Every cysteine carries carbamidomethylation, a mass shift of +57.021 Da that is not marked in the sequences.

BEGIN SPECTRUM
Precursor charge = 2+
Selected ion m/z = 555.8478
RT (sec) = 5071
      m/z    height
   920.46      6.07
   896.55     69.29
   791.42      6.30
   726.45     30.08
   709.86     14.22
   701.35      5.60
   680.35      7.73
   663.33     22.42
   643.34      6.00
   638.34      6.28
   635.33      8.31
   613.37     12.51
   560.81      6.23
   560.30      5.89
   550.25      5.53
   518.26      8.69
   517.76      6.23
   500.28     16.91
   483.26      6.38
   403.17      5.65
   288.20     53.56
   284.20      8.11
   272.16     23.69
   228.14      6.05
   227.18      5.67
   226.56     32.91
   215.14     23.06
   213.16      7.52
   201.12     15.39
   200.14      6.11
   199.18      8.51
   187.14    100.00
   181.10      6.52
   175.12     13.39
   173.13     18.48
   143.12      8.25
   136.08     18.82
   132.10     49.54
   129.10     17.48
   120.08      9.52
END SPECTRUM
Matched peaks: 175.12 y1 +R, 288.20 y2 +I, 500.28 y4 +PD, 613.37 y5 +I, 726.45 y6 +L, 896.55 y8 +GI, 215.14 b2 +TI, 272.16 b3 +G, 483.26 y4-17, 187.14 a2, 199.18 internal IL-28, 227.18 internal IL, 284.20 internal IGI
Candidate: TIGILIPDIR [firm, 99%]
PTMs: none | Formula: C51H91N13O14 | Precursor mass error: +0.2 ppm | Share of listed intensity explained: 54% | Bond coverage: 7 of 9 | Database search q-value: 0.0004 | Protein match: Transcriptional regulator (Ferpe_0437, H9UAN4) | Protein positions: 61-70 | Species: Fervidobacterium pennivorans | Stretches of unproven order: T1-I2, P7-D8

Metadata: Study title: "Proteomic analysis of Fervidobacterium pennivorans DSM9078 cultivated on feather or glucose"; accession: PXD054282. Sampled organism(s): Fervidobacterium pennivorans DSM 9078. Recorded for this sample: strain: DSM 9078; genome: CP003260. enzyme=trypsin. Acquired on Orbitrap Exploris 480.